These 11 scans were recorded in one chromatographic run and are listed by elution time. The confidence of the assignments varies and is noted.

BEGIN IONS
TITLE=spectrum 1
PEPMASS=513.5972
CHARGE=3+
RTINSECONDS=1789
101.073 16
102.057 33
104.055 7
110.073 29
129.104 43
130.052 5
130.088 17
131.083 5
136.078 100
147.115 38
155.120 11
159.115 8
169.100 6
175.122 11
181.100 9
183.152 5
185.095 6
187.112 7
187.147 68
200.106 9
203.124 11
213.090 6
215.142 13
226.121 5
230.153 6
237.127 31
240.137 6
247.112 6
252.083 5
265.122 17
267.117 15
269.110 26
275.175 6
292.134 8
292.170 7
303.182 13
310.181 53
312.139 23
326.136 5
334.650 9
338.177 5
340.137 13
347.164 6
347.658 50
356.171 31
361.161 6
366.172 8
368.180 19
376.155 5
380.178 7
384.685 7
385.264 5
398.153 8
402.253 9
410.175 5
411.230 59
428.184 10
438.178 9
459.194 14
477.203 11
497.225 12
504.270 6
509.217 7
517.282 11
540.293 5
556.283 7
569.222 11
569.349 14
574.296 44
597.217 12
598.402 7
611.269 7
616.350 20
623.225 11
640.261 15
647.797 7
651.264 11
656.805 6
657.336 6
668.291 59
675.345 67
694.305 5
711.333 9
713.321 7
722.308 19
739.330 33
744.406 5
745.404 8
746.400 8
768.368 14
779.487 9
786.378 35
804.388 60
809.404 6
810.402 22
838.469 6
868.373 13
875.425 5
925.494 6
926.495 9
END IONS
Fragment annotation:
y1 +R: 175.122
y3 +AG: 303.182
y4 +V: 402.253
b2 +YQ: 292.134
b4 +KP: 517.282
b6 +QV: 744.406
immonium Q: 101.073
immonium E: 102.057
immonium M: 104.055
immonium Y: 136.078
b6 isotope: 745.404
ID: YQKPQVDEM[Oxidation]VAGR as its M+2 isotope [very weak, 35%]; alternatively other [moderate, 65%]
Observed mass: 1537.770 Da (M+2 peak)

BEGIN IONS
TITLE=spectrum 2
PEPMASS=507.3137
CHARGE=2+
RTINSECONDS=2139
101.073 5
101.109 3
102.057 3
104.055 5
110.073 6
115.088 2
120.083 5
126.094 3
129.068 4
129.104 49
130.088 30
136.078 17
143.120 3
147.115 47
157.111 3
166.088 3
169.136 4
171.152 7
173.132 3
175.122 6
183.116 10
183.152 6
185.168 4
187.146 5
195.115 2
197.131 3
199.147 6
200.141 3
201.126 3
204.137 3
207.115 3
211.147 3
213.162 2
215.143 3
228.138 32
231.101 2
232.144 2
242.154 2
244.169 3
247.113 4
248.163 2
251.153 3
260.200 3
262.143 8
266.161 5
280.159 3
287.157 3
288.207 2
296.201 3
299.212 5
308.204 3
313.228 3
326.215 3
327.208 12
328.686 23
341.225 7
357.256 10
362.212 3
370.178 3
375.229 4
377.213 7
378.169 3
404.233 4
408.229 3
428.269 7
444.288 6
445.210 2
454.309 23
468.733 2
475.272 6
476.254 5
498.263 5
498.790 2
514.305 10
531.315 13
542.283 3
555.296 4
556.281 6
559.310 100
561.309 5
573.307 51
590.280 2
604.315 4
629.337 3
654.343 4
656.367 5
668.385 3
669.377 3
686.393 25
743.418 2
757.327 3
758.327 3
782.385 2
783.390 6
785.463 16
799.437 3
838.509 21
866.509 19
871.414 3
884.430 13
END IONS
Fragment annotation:
y1 +K: 147.115
y2 +L: 260.200
y3 +P: 357.256
y4 +P: 454.309
y7 +ASM: 743.418
b4: 428.269
b5 +M: 559.310
b5²⁺: 280.159
b6 +P: 656.367
b6²⁺: 328.686
b7²⁺ +P: 377.213
b8 +L: 866.509
y1-H2O: 129.104
y1-NH3: 130.088
y8-H2O: 838.509
b5-NH3: 542.283
a5: 531.315
internal PPL: 308.204
immonium K: 101.109
immonium M: 104.055
ID: RIASMPPLK as its M+1 isotope [very strong, 99%]
Observed mass: 1012.613 Da (M+1 peak)

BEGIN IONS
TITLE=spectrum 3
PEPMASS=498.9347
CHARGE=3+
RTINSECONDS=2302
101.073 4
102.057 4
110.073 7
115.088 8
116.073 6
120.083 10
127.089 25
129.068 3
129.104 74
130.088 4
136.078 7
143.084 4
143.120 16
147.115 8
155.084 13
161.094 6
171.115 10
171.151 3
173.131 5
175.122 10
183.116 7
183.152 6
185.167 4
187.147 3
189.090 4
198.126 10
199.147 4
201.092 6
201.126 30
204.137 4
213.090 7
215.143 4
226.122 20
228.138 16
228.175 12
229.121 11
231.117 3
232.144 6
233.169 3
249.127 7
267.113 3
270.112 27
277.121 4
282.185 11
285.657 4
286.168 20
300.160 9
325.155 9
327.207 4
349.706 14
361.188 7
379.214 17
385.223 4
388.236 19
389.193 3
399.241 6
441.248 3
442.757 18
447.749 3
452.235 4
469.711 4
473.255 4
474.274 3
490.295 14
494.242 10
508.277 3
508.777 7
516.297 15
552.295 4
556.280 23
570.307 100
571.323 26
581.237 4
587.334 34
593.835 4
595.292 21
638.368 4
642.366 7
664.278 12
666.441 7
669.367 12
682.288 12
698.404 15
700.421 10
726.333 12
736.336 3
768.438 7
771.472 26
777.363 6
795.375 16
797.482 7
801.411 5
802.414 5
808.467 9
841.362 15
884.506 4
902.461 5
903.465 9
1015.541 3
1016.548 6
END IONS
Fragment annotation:
y1 +R: 175.122
y2 +G: 232.144
y4 +GV: 388.236
y5 +Q: 516.297
y6 +A: 587.334
y7 +I: 700.421
b2 +HE: 267.113
b5 +QN[Deamidated]A: 581.237
b6 +T: 682.288
b7 +L: 795.375
y6-NH3: 570.307
y6-NH3²⁺: 285.657
b6-H2O: 664.278
b7-H2O: 777.363
immonium Q: 101.073
immonium E: 102.057
immonium H: 110.073
ID: HEQN[Deamidated]ATLIAQGVGR [strong, 85%]; alternatively HEQ[Deamidated]NATLIAQGVGR [very weak, 15%]
Same sequence; the site is what is uncertain.
Observed mass: 1493.782 Da

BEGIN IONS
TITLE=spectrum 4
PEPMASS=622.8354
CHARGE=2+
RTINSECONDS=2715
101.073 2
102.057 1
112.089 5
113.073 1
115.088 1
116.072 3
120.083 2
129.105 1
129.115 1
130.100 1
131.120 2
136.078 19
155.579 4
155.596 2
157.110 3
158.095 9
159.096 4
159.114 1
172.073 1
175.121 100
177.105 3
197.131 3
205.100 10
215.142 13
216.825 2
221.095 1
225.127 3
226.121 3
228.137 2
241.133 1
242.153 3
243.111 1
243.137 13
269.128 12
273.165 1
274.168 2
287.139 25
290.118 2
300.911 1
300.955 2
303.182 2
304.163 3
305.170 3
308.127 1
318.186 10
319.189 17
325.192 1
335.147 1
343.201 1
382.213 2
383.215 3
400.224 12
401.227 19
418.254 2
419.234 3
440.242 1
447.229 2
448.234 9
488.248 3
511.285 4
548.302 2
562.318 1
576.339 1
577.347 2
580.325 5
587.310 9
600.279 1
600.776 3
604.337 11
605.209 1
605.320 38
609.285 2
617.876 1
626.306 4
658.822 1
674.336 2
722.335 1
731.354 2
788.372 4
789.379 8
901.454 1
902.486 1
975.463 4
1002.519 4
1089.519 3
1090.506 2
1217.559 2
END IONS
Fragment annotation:
y1 +R: 175.121
y2 +E: 304.163
y4 +PS: 488.248
y5 +W: 674.336
y6 +N: 788.372
y7 +I: 901.454
y8 +T: 1002.519
b2 +LQ: 242.153
b3 +T: 343.201
y1-H2O: 157.110
y1-NH3: 158.095
y2-NH3: 287.139
b2-NH3: 225.127
b3-H2O: 325.192
immonium Q: 101.073
immonium E: 102.057
immonium R-NH3: 112.089
immonium R: 129.115
immonium W: 159.096
y6 isotope: 789.379
ID: LQTINWPSER as its M+1 isotope [very strong, 99%]
Observed mass: 1243.656 Da (M+1 peak)

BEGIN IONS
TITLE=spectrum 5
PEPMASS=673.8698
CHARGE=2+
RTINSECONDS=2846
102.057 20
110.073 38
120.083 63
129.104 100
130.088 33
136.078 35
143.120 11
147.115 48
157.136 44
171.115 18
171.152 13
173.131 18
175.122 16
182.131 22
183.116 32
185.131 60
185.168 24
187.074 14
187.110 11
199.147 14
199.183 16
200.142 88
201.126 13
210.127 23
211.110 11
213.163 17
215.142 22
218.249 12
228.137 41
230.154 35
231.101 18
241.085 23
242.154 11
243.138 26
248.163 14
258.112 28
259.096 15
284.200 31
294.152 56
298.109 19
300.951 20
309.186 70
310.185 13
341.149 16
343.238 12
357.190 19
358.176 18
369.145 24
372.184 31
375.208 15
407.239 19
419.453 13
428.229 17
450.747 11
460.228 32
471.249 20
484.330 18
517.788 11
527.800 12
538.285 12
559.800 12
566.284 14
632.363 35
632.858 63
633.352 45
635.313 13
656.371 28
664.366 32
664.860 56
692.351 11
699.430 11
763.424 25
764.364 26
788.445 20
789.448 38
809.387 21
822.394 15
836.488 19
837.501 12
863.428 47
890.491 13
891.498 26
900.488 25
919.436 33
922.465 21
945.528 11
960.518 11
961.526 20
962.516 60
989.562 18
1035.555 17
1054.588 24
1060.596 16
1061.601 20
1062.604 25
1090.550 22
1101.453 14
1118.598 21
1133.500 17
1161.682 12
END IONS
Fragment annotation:
y1 +K: 147.115
y2 +M[Oxidation]: 294.152
y3 +L: 407.239
y6 +GWL: 763.424
y7 +H: 900.488
y7²⁺: 450.747
y9 +FA: 1118.598
y9²⁺: 559.800
b2 +QV: 228.137
b3 +F: 375.208
y1-H2O: 129.104
y1-NH3: 130.088
y2-CH4SO: 230.154
y3-CH4SO: 343.238
y6-CH4SO: 699.430
y7-CH4SO: 836.488
y9-CH4SO²⁺: 527.800
b2-H2O: 210.127
b2-NH3: 211.110
b3-NH3: 358.176
b5-NH3: 566.284
b7-NH3: 809.387
b8-NH3: 922.465
b9-NH3: 1035.555
b9-H2O²⁺: 517.788
a2: 200.142
precursor-H2O²⁺: 664.366
precursor-NH3²⁺: 664.860
immonium H: 110.073
immonium F: 120.083
ID: QVFAHGWLLM[Oxidation]K as its M+1 isotope [very strong, 99%]
Observed mass: 1345.725 Da (M+1 peak)

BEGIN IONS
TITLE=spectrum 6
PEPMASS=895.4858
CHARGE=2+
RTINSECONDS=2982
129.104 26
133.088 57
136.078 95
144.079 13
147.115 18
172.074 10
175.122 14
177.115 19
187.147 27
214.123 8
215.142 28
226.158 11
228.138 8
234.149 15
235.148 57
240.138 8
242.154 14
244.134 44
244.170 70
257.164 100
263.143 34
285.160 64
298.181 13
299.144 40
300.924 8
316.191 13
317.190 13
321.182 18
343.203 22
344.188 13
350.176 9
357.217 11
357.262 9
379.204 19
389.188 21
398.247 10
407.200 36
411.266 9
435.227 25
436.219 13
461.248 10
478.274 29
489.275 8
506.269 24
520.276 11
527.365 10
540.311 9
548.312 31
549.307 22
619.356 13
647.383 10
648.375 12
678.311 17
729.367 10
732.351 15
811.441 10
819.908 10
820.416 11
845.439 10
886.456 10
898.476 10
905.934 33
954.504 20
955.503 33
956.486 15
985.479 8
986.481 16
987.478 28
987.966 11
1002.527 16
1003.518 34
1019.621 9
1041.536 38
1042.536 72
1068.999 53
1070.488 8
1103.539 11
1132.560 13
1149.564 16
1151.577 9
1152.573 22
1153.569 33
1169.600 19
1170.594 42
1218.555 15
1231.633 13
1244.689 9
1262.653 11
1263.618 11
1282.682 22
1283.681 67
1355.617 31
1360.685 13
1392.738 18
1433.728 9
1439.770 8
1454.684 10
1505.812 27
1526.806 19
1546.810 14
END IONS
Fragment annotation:
y1 +K: 147.115
y2 +P: 244.170
y5 +GII: 527.365
y10: 1019.621
y13 +DEE: 1392.738
y14 +L: 1505.812
b1 +[Carbamidomethyl]-N: 172.074
b2 +I: 285.160
b3 +L: 398.247
b11: 1263.618
b13 +GI: 1433.728
b14 +I: 1546.810
y1-H2O: 129.104
y2-H2O: 226.158
a1: 144.079
a2: 257.164
ID: [Carbamidomethyl]-NILDEENAAHVGIIPK [weak, 40%]; alternatively other [weak, 60%]
Observed mass: 1788.957 Da

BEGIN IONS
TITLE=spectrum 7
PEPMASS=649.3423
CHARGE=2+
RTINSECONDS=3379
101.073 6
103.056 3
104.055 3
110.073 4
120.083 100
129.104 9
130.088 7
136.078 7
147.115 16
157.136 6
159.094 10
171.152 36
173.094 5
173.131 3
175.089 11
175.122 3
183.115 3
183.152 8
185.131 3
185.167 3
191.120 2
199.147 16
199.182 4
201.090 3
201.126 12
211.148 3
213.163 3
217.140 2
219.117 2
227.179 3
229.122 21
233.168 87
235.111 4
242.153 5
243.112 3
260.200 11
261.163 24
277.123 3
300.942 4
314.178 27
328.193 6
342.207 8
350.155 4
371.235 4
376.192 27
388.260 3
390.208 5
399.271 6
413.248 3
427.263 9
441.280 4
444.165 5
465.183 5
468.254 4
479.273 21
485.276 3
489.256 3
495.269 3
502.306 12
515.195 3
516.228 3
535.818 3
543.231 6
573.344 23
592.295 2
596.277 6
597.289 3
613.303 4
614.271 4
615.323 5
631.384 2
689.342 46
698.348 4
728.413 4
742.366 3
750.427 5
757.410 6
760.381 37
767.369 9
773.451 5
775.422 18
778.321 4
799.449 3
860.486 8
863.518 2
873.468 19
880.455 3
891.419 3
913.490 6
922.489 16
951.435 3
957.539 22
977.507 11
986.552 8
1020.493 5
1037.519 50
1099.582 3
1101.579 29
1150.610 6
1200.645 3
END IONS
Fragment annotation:
y1 +K: 147.115
y2 +I: 260.200
y3 +Q: 388.260
y4 +N: 502.306
y5 +A: 573.344
y6 +W[Oxidation]: 775.422
y7 +F: 922.489
y8 +D: 1037.519
y9 +L: 1150.610
b2 +FL: 261.163
b3 +D: 376.192
y1-H2O: 129.104
y1-NH3: 130.088
y3-NH3: 371.235
y4-NH3: 485.276
y8-NH3: 1020.493
a2: 233.168
internal LD-CO: 201.126
internal LD: 229.122
internal QI: 242.153
internal NQ: 243.112
internal FW[Oxidation]: 350.155
internal DFW[Oxidation]: 465.183
internal W[Oxidation]ANQ: 516.228
immonium Q: 101.073
immonium F: 120.083
immonium W: 159.094
ID: FLDFW[Oxidation]ANQIK [strong, 90%]
Observed mass: 1296.670 Da

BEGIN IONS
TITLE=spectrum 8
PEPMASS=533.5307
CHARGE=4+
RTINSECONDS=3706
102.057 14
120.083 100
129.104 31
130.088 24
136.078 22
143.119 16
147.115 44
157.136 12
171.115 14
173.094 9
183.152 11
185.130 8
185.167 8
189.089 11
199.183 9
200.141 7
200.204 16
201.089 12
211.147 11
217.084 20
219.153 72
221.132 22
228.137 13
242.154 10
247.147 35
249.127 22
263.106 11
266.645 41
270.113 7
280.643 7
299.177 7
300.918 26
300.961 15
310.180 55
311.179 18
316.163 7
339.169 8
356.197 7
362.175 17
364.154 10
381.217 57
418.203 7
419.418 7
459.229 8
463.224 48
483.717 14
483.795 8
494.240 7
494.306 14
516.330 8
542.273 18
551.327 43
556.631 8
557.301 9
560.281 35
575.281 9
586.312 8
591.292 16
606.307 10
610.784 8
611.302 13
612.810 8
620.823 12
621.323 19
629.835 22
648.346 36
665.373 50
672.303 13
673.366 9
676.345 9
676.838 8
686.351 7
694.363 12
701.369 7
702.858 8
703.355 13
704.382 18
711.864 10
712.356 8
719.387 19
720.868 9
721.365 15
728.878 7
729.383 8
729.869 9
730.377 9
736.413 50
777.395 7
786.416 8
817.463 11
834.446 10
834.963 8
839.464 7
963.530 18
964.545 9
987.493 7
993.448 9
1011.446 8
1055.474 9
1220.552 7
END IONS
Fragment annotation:
y1 +K: 147.115
y2 +Y: 310.180
y3 +A: 381.217
y4 +L: 494.306
y5 +G: 551.327
y6 +N: 665.373
y7 +A: 736.413
y10 +GGL: 963.530
y14²⁺: 694.363
y15²⁺ +A: 729.869
y16²⁺ +L: 786.416
b2 +VF: 247.147
b3 +D: 362.175
b4 +T: 463.224
b5 +P: 560.281
b6 +L: 673.366
b10: 1055.474
y1-H2O: 129.104
y1-NH3: 130.088
y6-NH3: 648.346
y7-NH3: 719.387
y15-H2O²⁺: 720.868
y15-NH3²⁺: 721.365
b5-H2O: 542.273
a2: 219.153
internal IG-CO: 143.119
internal LA-CO: 157.136
internal IG: 171.115
internal PL-CO: 183.152
internal LA: 185.130
internal DT-CO: 189.089
internal PL: 211.147
internal DT: 217.084
internal IGG: 228.137
internal AIG: 242.154
internal FD: 263.106
internal LAN: 299.177
internal GLAN: 356.197
internal FDT: 364.154
immonium F: 120.083
immonium Y: 136.078
y15²⁺ isotope: 730.377
ID: VFDTPLAESAIGGLANGLAYK with an aluminium ion in place of three protons (+23.958 Da); the site is not settled [strong, 90%]
Observed mass: 2130.094 Da

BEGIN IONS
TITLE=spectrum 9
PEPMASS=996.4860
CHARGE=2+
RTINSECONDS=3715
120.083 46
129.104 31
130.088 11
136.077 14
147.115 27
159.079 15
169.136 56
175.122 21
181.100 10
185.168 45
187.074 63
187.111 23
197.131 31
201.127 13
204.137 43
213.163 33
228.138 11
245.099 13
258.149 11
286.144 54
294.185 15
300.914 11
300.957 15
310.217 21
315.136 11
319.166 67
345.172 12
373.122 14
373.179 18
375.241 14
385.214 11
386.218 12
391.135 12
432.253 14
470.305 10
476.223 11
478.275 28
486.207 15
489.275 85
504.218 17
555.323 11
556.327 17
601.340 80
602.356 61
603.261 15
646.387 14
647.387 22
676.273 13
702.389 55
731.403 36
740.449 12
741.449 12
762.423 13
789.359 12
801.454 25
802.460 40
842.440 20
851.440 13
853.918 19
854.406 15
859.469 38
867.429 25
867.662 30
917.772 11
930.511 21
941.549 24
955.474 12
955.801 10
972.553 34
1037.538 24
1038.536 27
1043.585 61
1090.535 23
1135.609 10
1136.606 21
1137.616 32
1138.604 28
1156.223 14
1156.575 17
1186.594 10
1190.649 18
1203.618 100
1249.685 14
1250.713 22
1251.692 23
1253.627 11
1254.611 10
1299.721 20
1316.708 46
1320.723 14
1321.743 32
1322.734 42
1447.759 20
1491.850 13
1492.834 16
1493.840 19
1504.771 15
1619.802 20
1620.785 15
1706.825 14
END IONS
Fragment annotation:
y1 +K: 147.115
y2 +G: 204.137
y3 +D: 319.166
y4 +I: 432.253
y5 +G: 489.275
y6 +L: 602.356
y7 +E: 731.403
y8 +Q: 859.469
y9 +L: 972.553
y10 +A: 1043.585
y11 +C[Carbamidomethyl]: 1203.618
y12 +I: 1316.708
y13 +M: 1447.759
y14 +G: 1504.771
y15 +N[Deamidated]: 1619.802
y16 +S: 1706.825
y16²⁺: 853.918
b2 +GE: 187.074
b3 +V: 286.144
b4 +S: 373.179
b7 +N[Deamidated]GM: 676.273
b8 +I: 789.359
y1-H2O: 129.104
y1-NH3: 130.088
y2-NH3: 187.111
y8-NH3: 842.440
y11-NH3: 1186.594
a2: 159.079
a3: 258.149
internal SN[Deamidated]GM: 391.135
ID: GEVSN[Deamidated]GMIC[Carbamidomethyl]ALQELGIDGK [very strong, 99%]
Observed mass: 1990.957 Da

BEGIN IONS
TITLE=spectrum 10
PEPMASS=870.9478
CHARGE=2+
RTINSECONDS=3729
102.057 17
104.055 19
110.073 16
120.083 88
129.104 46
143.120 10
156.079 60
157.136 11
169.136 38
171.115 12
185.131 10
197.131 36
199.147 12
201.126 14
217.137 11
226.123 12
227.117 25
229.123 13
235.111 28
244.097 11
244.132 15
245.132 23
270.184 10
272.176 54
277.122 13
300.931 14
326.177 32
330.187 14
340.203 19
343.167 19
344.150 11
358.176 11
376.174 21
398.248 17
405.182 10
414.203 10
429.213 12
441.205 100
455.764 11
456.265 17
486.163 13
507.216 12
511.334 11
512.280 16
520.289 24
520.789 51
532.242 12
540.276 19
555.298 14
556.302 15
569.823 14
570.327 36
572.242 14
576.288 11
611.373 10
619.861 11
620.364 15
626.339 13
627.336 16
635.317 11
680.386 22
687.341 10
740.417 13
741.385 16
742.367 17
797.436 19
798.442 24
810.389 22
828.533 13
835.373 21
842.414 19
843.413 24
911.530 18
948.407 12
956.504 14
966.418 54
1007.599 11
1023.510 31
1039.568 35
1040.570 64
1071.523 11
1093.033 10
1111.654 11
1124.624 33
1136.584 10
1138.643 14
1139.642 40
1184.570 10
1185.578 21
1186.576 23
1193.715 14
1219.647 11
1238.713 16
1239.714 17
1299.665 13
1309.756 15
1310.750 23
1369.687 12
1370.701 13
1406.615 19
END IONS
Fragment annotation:
y1 +H: 156.079
y3 +TT: 358.176
y4 +A: 429.213
y5 +F: 576.288
y7 +SF: 810.389
y9 +NV: 1023.510
y10 +I: 1136.584
b2 +LS: 201.126
b3-H2O: 330.187
immonium E: 102.057
immonium H: 110.073
immonium F: 120.083
ID: LSFEQINVSFFATTH [strong, 85%]; alternatively other [very weak, 15%]
Observed mass: 1739.881 Da

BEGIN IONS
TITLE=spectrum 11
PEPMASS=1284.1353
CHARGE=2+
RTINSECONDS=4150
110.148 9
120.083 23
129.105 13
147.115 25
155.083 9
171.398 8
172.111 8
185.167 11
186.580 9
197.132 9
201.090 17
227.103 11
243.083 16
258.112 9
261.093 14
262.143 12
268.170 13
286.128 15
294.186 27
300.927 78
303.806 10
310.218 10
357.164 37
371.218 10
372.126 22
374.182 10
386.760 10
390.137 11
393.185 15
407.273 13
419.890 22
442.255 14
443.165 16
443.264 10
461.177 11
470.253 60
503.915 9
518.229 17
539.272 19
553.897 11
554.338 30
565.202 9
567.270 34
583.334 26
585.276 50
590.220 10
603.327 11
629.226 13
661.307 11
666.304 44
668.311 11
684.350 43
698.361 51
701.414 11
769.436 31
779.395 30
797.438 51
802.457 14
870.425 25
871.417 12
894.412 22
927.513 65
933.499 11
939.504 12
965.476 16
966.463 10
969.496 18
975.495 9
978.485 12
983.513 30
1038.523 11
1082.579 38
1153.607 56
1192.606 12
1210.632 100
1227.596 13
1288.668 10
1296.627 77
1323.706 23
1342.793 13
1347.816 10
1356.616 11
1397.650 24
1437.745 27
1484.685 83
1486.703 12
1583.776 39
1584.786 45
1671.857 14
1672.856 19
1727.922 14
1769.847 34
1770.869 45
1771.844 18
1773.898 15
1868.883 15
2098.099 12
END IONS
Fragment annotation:
y1 +K: 147.115
y2 +D: 262.143
y3 +M: 393.185
y5 +C[Carbamidomethyl]L: 666.304
y6 +I: 779.395
y7 +D: 894.412
y11: 1296.627
y12 +T: 1397.650
y13 +S: 1484.685
y14 +V: 1583.776
y15 +W: 1769.847
y16 +V: 1868.883
b3 +LPG: 268.170
b5 +MA: 470.253
b6 +L: 583.334
b7 +D: 698.361
b8 +V: 797.438
b9 +W: 983.513
b10 +V: 1082.579
b16: 1672.856
y1-H2O: 129.105
b9-H2O: 965.476
a5: 442.255
a8: 769.436
internal PGM: 286.128
internal PGMA: 357.164
internal PSFAD: 518.229
internal PGMALD: 585.276
immonium F: 120.083
y14 isotope: 1584.786
ID: LPGMALDVWVSTPSFADIC[Carbamidomethyl]LMDK as its M+1 isotope [very strong, 99%]
Observed mass: 2566.256 Da (M+1 peak)

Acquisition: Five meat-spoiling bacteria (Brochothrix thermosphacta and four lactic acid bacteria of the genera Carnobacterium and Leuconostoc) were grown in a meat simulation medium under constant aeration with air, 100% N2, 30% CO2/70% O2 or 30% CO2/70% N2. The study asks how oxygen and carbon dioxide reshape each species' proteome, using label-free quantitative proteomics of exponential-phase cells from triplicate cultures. Experimental condition: material: bacterial cells; medium: meat simulation medium; time: exponential growth phase. Protease for the digest: trypsin. The spectra come from Q Exactive HF-X, and fragmentation was by HCD.